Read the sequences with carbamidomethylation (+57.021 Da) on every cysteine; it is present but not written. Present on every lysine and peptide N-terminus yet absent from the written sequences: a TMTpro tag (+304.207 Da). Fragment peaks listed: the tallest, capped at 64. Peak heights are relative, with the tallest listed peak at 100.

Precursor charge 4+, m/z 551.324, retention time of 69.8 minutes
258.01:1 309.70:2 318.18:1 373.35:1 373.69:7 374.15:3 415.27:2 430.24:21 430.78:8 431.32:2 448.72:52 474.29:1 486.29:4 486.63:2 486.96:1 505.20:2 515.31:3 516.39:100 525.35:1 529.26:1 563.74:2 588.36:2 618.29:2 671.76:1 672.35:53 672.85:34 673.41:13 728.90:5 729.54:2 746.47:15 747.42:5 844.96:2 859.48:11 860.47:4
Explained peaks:
309.70: b(3)²⁺
373.69: b(4)²⁺
430.24: b(5)²⁺
448.72: y(10)³⁺
486.29: y(11)³⁺
505.20: b(2)
515.31: y(5)
672.35: y(10)²⁺
728.90: y(11)²⁺
746.47: b(4)
747.42: b(4) 13C
844.96: b(10)²⁺
859.48: b(5)
860.47: b(5) 13C
Possible peptides:
- AEIQIPADIKPADGR, 0.99
Modified residues: only the fixed ones; Molecular formula: C85[13C]14H166N22[15N]4O29; Calculated mass: 2201.2665 Da; Matched intensity: 51%; Species: Streptomyces formicae; Precursor neutral mass: 2201.267 Da; Order not fixed by the main ion series: A1-E2, P6-K10, P11-R15

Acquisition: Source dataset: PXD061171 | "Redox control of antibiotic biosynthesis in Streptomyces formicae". The specimen is from Streptomyces formicae. Conditions of this sample: material: whole-cell biomass; medium: SFM agar; time: 5 days growth. Protease: trypsin. The peptide ions were fragmented by CID; the mass spectrometer was Orbitrap Eclipse. MS2 resolution: low (0.5 m/z tolerance).